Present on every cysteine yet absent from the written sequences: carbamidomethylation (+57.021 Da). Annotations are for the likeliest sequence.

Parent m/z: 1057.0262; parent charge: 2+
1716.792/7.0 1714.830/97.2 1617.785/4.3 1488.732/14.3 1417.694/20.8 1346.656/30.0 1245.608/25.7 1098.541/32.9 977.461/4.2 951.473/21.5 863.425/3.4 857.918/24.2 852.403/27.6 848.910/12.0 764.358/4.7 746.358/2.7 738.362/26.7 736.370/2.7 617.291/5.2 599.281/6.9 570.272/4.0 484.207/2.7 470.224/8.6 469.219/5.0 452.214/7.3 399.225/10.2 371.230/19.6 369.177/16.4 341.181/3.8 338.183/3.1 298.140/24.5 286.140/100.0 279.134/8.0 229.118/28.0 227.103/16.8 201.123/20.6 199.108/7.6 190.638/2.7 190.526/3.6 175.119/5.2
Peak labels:
y1: 175.119
y2: 338.183
y3: 469.219
y4: 570.272
y6: 738.362
y7: 852.403
y8: 951.473
y9: 1098.541
y10: 1245.608
y11: 1346.656
y12: 1417.694
y13: 1488.732
y14: 1617.785
y15: 1714.830
y15²⁺: 857.918
b2: 229.118
b3: 286.140
b4: 399.225
y15-H2O²⁺: 848.910
a2: 201.123
a4: 371.230
int. PE-CO: 199.108
int. PE: 227.103
int. PEA: 298.140
int. PEAA: 369.177
int. PEAAT: 470.224
int. PEAATF: 617.291
Candidates:
1) DIGIPEAATFFVNPATMYR - confident
Molecular formula: C97H145N23O28S; Calculated mass: 2112.0350 Da; Intensity explained: 91%; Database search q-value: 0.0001; Taxon: Psylliodes chrysocephalus; Measured neutral mass: 2112.038 Da

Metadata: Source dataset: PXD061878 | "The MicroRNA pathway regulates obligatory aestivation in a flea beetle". Source species: Psylliodes chrysocephalus. Conditions of this sample: material: whole body, adult females (pool of 4). Protein cleavage by trypsin. Instrument: Q Exactive, HCD.